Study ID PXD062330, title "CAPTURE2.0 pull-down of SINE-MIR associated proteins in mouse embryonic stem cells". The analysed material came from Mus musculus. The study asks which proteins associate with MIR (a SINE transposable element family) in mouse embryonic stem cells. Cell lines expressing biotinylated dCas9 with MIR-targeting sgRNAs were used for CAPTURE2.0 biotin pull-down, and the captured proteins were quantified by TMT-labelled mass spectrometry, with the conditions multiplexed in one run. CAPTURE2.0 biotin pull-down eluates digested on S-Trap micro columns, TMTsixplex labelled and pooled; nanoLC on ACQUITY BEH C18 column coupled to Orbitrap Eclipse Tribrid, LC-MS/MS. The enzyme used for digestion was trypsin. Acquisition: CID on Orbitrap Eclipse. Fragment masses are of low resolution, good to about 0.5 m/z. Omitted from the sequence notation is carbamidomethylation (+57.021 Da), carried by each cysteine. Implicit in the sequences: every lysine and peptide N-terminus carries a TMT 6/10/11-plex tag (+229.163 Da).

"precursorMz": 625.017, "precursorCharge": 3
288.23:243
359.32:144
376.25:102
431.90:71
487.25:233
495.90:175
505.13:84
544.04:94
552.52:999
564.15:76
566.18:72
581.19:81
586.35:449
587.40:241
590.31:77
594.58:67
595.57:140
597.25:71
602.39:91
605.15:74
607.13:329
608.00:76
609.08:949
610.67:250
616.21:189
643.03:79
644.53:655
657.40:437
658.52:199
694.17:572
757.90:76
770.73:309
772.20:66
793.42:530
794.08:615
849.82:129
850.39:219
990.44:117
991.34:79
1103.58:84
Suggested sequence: WTTDEQLLAVQAIR (0.99)
Molecular formula: C81[13C]4H138N21[15N]O25
Monoisotopic mass: 1872.0308 Da
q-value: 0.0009
Source protein: REST corepressor 2 (Rcor2, Q8C796)
Position in protein: 332-345
Organism: Mus musculus
Neutral mass: 1872.029 Da
Residues the ladder does not order: W1-E5
Peaks accounted for:
  288.23 y(2)
  359.32 y(3)
  431.90 b(5)²⁺
  487.25 y(4)
  495.90 b(6)²⁺
  552.52 b(7)²⁺
  586.35 y(5)
  590.31 a(3)
  609.08 b(8)²⁺
  644.53 b(9)²⁺
  657.40 y(6)
  658.52 y(6) 13C
  694.17 b(10)²⁺
  757.90 b(11)²⁺
  793.42 b(12)²⁺
  850.39 b(13)²⁺
  990.44 b(6)
  991.34 b(6) 13C
  1103.58 b(7)